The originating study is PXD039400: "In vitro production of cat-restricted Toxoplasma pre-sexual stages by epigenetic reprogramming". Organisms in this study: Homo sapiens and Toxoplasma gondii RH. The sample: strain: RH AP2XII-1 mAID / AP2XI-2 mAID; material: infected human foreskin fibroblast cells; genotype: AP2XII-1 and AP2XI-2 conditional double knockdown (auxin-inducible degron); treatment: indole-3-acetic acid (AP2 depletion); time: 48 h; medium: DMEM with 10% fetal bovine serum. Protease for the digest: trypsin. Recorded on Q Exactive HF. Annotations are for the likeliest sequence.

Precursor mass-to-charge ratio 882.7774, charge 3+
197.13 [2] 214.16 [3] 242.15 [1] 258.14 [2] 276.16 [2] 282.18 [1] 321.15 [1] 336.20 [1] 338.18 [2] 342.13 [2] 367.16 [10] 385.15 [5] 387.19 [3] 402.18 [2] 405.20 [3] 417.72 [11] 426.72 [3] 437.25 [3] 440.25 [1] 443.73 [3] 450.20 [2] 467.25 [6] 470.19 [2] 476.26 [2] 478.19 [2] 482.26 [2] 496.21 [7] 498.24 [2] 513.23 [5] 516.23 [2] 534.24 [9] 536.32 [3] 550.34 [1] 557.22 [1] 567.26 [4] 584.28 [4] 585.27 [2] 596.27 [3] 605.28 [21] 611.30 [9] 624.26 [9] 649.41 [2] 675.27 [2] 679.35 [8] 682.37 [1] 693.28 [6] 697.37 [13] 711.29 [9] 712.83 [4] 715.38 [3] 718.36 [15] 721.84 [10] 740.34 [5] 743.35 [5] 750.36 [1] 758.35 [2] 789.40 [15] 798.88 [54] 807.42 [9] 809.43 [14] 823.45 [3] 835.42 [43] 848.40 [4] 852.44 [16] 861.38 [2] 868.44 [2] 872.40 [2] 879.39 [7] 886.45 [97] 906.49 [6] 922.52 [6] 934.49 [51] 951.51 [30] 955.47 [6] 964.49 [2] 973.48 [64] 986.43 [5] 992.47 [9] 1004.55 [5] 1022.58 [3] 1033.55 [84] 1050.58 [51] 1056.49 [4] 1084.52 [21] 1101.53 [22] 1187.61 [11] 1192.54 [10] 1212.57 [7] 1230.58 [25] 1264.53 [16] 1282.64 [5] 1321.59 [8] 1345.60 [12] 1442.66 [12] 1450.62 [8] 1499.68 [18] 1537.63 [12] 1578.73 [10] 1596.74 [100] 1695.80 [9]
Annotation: y2+ +EK 276.16, y3+ +E 405.20, y4+ +E 534.24, y5+ +A 605.28, y6+ +L 718.36, y7+ +A 789.40, y8+ +P 886.45, y8++ 443.73, y9+ +S 973.48, y11+ +EQ 1230.58, y12+ +D 1345.60, y13+ +P 1442.66, y13++ 721.84, y14+ +G 1499.68, y14++ 750.36, y15+ +P 1596.74, y15++ 798.88, y16+ +V 1695.80, y16++ 848.40, b2+ +QL 242.15, b3+ +C[Carbamidomethyl] 402.18, b6+ +LSL 715.38, b7+ +H 852.44, b7++ 426.72, b8+ +V 951.51, b8++ 476.26, b9+ +V 1050.58, y2-H2O+ 258.14, y3-H2O+ 387.19, y4-H2O+ 516.23, y8-H2O+ 868.44, y9-H2O+ 955.47, y10-NH3+ 1084.52, y11-H2O+ 1212.57, y13-H2O++ 712.83, y15-H2O+ 1578.73, b3-NH3+ 385.15, b4-NH3+ 498.24, b5-H2O+ 584.28, b5-NH3+ 585.27, b6-H2O+ 697.37, b7-NH3+ 835.42, b7-H2O++ 417.72, b8-NH3+ 934.49, b8-H2O++ 467.25, b9-NH3+ 1033.55, b11-NH3+ 1187.61, a2+ 214.16, a9+ 1022.58, int(VP) 197.13, int(PAL) 282.18, int(HVV) 336.20, int(SLH) 338.18, int(PDE) 342.13, int(PGPD) 367.16, int(SLHV) 437.25, int(PDEQ) 470.19, int(PALAE) 482.26, int(PGPDE) 496.21, int(PDEQS) 557.22, int(PALAEE) 611.30, int(PGPDEQ) 624.26
Possible sequences:
1) QLC[Carbamidomethyl]LSLHVVPGPDEQSPALAEEEK (prob. 99%)
Modifications: carbamidomethylation on C3
Share of listed intensity explained: 81%
Bond coverage: 18 of 23
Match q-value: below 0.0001
Observed mass: 2645.310 Da
Stretches of unproven order: Q1-L2, L4-L6, E14-Q15, E23-K24